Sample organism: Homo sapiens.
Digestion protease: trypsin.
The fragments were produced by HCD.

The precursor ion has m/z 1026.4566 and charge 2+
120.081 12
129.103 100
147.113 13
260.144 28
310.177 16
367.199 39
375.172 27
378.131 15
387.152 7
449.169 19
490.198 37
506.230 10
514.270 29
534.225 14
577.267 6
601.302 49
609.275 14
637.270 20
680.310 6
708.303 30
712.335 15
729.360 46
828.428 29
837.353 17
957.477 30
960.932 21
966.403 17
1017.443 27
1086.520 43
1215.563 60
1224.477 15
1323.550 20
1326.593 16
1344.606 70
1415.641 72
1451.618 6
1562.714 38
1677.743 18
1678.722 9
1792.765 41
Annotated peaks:
m/z 147.113: y1+
m/z 310.177: y2+
m/z 367.199: y3+
m/z 514.270: y4+
m/z 601.302: y5+
m/z 729.360: y6+
m/z 828.428: y7+
m/z 957.477: y8+
m/z 1086.520: y9+
m/z 1215.563: y10+
m/z 1344.606: y11+
m/z 1415.641: y12+
m/z 1562.714: y13+
m/z 1677.743: y14+
m/z 1792.765: y15+
m/z 960.932: y16++
m/z 260.144: b2+
m/z 375.172: b3+
m/z 490.198: b4+
m/z 637.270: b5+
m/z 708.303: b6+
m/z 837.353: b7+
m/z 966.403: b8+
m/z 1224.477: b10+
m/z 1323.550: b11+
m/z 1451.618: b12+
m/z 129.103: y1-H2O+
m/z 712.335: y6-NH3+
m/z 1326.593: y11-H2O+
m/z 609.275: a5+
m/z 680.310: a6+
m/z 1017.443: parent-H2O++
m/z 378.131: int(DDF)
m/z 449.169: int(DDFA)
m/z 506.230: int(KDDF)
m/z 120.081: imm(F)
Top hit: MKDDFAEEEEVQSFGYK (99%)
Molecular formula: C90H130N20O33S
Calculated mass: 2050.8830 Da
Error: +7.6 ppm
Share of listed intensity explained: 97%
Backbone bonds with an ion: 16 of 16
Protein: Collectin-12 (COLEC12, Q5KU26)
Organism: Homo sapiens
Precursor neutral mass: 2050.899 Da
Order taken from the database: none